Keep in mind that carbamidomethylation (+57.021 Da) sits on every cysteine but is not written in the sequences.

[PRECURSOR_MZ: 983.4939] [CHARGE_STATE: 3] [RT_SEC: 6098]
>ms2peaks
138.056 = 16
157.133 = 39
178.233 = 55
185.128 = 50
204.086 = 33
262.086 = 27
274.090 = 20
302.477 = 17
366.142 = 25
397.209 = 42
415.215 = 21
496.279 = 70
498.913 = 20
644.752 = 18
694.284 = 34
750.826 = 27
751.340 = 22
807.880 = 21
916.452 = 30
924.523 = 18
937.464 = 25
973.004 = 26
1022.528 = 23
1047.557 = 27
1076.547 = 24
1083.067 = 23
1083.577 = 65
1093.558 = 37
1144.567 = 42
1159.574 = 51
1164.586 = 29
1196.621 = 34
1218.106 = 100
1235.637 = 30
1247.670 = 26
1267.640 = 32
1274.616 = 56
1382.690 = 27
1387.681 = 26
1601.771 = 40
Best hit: ALETVFDEVIMVDVLDSGDSAHLTLMK, probable
Chemical formula: C129H210N30O44S2
Monoisotopic mass: 2947.4559 Da
Intensity explained: 50%
Bond coverage: 11 of 26
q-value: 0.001
Order not shown by the fragments: A1-L2, E3-T4, D7-E8, M11-V12, D13-V14, S17-K27
Fragment ions: 1218.106 y22++; 496.279 b5-H2O; 1274.616 y12; 1159.574 y11; 185.128 b2; 397.209 b4-H2O; 1144.567 y21++; 1601.771 y15; 157.133 a2; 1267.640 y23++; 916.452 y17++; 1382.690 y25++; 1387.681 y13; 973.004 y18++; 1022.528 y19++; 415.215 b4

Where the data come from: Cleaved with trypsin. Acquisition: HCD on Orbitrap Fusion Lumos.